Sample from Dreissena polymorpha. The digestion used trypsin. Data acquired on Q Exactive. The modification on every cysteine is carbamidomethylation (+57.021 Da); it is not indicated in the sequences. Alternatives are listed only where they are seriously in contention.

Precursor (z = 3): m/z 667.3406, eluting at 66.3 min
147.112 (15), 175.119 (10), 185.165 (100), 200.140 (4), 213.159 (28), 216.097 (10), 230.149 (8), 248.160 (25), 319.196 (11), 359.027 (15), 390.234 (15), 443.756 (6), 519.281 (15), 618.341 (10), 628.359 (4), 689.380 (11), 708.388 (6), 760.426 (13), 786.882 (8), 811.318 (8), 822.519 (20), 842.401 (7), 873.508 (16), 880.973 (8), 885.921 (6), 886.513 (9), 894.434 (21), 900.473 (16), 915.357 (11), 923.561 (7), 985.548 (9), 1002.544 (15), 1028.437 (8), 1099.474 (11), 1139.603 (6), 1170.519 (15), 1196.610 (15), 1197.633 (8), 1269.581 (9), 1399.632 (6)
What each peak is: 147.112 (y1), 248.160 (y2), 319.196 (y3), 390.234 (y4), 519.281 (y5), 618.341 (y6), 689.380 (y7), 760.426 (y8), 873.508 (y9), 1002.544 (y10), 1139.603 (y11), 786.882 (y15++), 894.434 (y17++), 213.159 (b2), 230.149 (y2-H2O), 842.401 (y16-NH3++), 885.921 (y17-NH3++), 185.165 (a2), 216.097 (int(SQ))
Peptide call: LVSQDNFGHELAAVEAATK 99%
Modified residues: none
Molecular formula: C87H138N24O30
Monoisotopic mass: 1999.0011 Da
Precursor mass error: -0.5 ppm
Intensity explained: 62%
Bonds covered: 13 of 18
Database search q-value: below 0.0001
Protein's organism: Dreissena polymorpha
Neutral mass: 1999.000 Da
Order not shown by the fragments: L1-V2, S3-Q4, D5-G8